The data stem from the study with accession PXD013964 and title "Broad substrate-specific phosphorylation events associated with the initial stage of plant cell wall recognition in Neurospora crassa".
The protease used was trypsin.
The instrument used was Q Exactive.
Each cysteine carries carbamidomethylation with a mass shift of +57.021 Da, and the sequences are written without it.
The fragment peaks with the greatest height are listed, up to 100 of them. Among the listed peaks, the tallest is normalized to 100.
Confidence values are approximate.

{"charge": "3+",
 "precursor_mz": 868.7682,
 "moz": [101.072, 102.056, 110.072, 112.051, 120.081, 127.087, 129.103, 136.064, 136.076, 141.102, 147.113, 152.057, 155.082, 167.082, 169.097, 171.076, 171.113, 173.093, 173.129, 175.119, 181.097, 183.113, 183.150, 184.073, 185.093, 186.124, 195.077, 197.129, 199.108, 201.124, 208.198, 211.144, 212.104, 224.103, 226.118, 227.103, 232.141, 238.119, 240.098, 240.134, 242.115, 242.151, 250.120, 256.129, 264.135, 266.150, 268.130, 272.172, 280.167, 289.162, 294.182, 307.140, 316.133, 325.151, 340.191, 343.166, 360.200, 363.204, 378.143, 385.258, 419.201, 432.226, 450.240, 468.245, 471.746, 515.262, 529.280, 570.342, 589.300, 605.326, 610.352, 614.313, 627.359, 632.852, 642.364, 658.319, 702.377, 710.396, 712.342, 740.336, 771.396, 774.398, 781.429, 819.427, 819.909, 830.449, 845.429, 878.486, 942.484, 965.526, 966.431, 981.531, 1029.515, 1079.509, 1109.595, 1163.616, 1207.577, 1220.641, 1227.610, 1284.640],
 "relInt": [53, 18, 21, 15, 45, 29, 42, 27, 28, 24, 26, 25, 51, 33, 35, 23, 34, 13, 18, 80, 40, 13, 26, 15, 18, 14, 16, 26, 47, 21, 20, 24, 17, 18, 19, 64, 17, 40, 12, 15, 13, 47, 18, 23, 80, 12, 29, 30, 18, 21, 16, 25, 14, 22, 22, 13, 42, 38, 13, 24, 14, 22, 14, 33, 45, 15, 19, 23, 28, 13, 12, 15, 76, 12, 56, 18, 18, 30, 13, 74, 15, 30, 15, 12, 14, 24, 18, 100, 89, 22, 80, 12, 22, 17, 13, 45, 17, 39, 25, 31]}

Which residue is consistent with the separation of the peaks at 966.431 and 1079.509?
Taking the difference yields 113.078, in agreement with leucine or isoleucine (L/I), residue mass 113.084.

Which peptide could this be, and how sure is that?
LPS(+79.97)PPPAPEIQIGPTSPAM(+15.99)GPIANR (confidence 0.99)

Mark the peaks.
101.072 imm Q, 102.056 imm E, 175.119 y1, 183.150 a2, 211.144 b2, 238.119 int. GPT-H2O, 256.129 int. GPT, 266.150 int. PPA, 280.167 b3-H3PO4, 289.162 y2, 316.133 int. PAM(+15.99), 360.200 y3, 363.204 int. PPPA, 378.143 b3, 468.245 int. PEIQ, 471.746 y9²⁺, 515.262 y10²⁺, 570.342 y5, 589.300 int. PPPAPE, 605.326 int. PPAPEI, 614.313 y12²⁺, 627.359 y6, 642.364 b7-H3PO4, 710.396 y7-CH4SO, 712.342 a7, 740.336 b7, 774.398 y7, 781.429 y8-CH4SO, 845.429 y8, 878.486 y9-CH4SO, 942.484 y9, 966.431 b9, 981.531 b10-H3PO4, 1029.515 y10, 1079.509 b10, 1109.595 b11-H3PO4, 1163.616 y12-CH4SO, 1207.577 b11, 1220.641 y13-CH4SO, 1227.610 y12, 1284.640 y13

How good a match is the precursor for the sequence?
Referenced to the computed m/z of 868.7679, the error is +0.3 ppm.

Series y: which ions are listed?
y1, y2, y3, y5, y6, y7, y8, y9, y10, y12 and y13.

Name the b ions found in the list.
b2, b3, b7, b9, b10 and b11.